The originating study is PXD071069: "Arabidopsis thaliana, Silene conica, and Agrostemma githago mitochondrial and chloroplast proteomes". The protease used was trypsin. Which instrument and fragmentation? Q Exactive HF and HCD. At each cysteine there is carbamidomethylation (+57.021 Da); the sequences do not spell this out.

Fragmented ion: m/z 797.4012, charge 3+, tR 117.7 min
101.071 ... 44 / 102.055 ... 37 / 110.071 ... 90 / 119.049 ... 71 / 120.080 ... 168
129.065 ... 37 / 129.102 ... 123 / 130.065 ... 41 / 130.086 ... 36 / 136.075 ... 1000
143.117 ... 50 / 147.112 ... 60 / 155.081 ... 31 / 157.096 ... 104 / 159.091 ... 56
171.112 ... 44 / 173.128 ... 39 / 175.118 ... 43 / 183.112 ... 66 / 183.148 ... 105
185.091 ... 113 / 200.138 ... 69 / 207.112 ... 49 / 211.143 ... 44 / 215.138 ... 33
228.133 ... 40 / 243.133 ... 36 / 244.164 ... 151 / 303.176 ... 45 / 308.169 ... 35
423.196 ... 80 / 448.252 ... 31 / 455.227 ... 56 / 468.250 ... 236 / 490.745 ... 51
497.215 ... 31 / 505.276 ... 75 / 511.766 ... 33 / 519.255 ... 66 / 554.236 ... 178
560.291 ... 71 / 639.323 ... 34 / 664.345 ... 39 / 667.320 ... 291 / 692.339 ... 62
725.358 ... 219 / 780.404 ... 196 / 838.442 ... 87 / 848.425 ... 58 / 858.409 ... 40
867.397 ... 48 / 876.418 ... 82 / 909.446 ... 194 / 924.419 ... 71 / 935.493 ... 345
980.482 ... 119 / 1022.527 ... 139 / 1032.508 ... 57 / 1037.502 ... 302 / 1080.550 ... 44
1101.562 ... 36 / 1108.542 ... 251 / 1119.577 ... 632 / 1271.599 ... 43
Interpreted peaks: 147.112 = y(1) +K | 244.164 = y(2) +P | 448.252 = y(4) +GF | 505.276 = y(5) +G | 725.358 = y(7) +GY | 838.442 = y(8) +L | 935.493 = y(9) +P | 468.250 = y(9)++ | 1022.527 = y(10) +S | 511.766 = y(10)++ | 1119.577 = y(11) +P | 560.291 = y(11)++ | 171.112 = b(2) +AV | 308.169 = b(3) +H | 423.196 = b(4) +D | 554.236 = b(5) +M | 667.320 = b(6) +I | 780.404 = b(7) +I | 909.446 = b(8) +E | 455.227 = b(8)++ | 980.482 = b(9) +A | 490.745 = b(9)++ | 1037.502 = b(10) +G | 519.255 = b(10)++ | 1108.542 = b(11) +A | 1271.599 = b(12) +Y | 129.102 = y(1)-H2O | 130.086 = y(1)-NH3 | 1101.562 = y(11)-H2O | 143.117 = a(2) | 639.323 = a(6) | 1080.550 = a(11) | 101.071 = AG-CO internal | 129.065 = AG internal | 157.096 = PS-CO internal | 183.148 = PL-CO internal | 185.091 = PS internal | 211.143 = PL internal | 215.138 = IE-CO internal | 243.133 = IE internal | 497.215 = HDMI internal | 102.055 = immonium E | 110.071 = immonium H | 120.080 = immonium F | 136.075 = immonium Y
Proposed sequence: AVHDMIIEAGAYPSPLGYGGFPK 0.99
Modifications: none | Formula: C111H164N26O31S | Monoisotopic mass: 2389.1777 Da | Cleavages seen: 19 of 22 | Measured neutral mass: 2389.182 Da | Residues whose order the peaks leave open: A1-V2, G17-Y18, G20-F21